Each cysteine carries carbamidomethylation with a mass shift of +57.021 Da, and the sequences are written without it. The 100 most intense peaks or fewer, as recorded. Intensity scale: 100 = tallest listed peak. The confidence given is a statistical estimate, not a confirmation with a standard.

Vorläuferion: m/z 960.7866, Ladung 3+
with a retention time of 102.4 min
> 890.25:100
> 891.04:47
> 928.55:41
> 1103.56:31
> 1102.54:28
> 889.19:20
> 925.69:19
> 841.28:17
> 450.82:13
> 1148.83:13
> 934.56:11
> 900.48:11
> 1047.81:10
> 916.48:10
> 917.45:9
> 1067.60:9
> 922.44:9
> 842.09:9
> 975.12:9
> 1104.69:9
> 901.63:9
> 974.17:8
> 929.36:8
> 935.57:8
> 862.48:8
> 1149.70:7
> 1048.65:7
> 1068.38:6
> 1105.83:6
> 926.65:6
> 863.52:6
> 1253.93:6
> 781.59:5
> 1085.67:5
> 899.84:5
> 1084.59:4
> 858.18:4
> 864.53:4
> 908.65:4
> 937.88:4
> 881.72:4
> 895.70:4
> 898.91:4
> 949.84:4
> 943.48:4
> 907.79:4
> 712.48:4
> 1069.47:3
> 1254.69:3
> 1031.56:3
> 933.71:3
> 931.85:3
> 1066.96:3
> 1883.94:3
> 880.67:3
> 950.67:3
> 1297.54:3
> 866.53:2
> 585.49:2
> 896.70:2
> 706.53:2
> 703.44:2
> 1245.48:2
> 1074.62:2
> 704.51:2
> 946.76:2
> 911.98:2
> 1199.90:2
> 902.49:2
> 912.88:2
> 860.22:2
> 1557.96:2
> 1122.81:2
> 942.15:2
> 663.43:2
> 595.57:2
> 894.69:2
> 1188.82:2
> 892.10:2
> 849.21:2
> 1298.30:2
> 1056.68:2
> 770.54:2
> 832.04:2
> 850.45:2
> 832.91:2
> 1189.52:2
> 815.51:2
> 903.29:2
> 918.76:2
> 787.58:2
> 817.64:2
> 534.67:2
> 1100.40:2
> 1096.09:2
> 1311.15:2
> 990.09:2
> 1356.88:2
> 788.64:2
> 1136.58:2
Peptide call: SVTSPISDFPAPPPYSAVS(ph)PPPEAFSR
Confidence: secure, 98%
PTMs: phosphorylation on S19 | Molecular formula: C129H191N30O43P | Precursor mass error: -1.4 ppm | Explained intensity: 48% | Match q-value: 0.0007 | Source protein: Synaptopodin-2 (Synpo2, Q91YE8) | Taxon: Mus musculus | Precursor neutral mass: 2879.338 Da
Annotation:
450.82: y8 2+
585.49: b6
706.53: y6
841.28: y16-H3PO4 2+ or y15 2+
858.18: b17 2+
890.25: y16 2+
900.48: y8
907.79: b18 2+
916.48: b9-H2O or y17-H2O 2+
925.69: y17 2+
928.55: precursor-H3PO4 3+
934.56: b9
935.57: b9 M+1
942.15: b19-H3PO4 2+
974.17: y18 2+
1031.56: b10
1047.81: y19 2+
1067.60: y9
1074.62: a11
1084.59: b11-H2O
1102.54: b11
1148.83: y21 2+
1253.93: y23 2+

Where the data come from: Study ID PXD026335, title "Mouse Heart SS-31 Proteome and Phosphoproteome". The sample was obtained from Mus musculus. Conditions of this sample: material: heart; extract: phosphopeptide enrichment (Fe-IMAC); method: LTQ Orbitrap Velos, CID ion trap MS/MS. Protease: trypsin. The spectra were recorded with CID fragmentation. Fragment masses are of low resolution, good to about 0.5 m/z.